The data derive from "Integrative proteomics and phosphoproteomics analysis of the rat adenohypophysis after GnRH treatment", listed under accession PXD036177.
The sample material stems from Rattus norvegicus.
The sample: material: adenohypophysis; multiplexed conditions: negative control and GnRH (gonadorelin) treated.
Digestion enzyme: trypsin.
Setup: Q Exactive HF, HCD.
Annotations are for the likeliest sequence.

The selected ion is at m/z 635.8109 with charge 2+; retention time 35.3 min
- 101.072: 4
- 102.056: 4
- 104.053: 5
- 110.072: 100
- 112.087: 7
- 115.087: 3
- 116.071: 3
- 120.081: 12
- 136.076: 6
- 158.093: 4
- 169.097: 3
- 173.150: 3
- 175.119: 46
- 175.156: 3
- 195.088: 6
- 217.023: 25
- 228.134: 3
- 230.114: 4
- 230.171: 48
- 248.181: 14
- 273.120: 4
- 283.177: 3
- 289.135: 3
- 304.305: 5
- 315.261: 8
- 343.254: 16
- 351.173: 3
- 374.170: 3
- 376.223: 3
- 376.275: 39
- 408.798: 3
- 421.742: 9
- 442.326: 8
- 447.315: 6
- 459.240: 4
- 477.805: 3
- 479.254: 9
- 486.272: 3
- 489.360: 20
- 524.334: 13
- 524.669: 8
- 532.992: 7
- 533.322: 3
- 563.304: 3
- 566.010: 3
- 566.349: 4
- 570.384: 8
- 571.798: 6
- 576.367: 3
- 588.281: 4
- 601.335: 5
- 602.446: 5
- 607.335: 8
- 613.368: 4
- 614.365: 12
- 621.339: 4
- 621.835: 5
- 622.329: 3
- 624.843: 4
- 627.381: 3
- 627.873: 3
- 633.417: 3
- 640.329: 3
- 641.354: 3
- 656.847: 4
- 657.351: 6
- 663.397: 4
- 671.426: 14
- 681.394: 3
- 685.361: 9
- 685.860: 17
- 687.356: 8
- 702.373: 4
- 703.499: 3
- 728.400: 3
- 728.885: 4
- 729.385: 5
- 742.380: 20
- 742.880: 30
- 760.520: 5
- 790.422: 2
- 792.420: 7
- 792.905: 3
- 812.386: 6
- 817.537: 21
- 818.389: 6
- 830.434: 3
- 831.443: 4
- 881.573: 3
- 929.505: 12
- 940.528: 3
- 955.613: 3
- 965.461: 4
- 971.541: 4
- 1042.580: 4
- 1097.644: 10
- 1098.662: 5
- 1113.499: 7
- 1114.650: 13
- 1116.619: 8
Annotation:
  175.119 y1+ +R
  812.386 y6+
  459.240 b3+ +(tmt)-GGD
  588.281 b4+ +E
  687.356 b5+ +V
  818.389 b6+ +M
  965.461 b7+ +F
  158.093 y1-NH3+
  289.135 y2-NH3+
  102.056 E immonium
  104.053 M immonium
  112.087 R-NH3 immonium
  120.081 F immonium
  230.171 tag ion
Putative peptide: (tmt)-GGDEVMFMR
Certainty: 90%
Next best: none found
Molecular formula: C51[13C]4H88N13[15N]O16S2
Intensity explained: 19%
Neutral mass: 1269.607 Da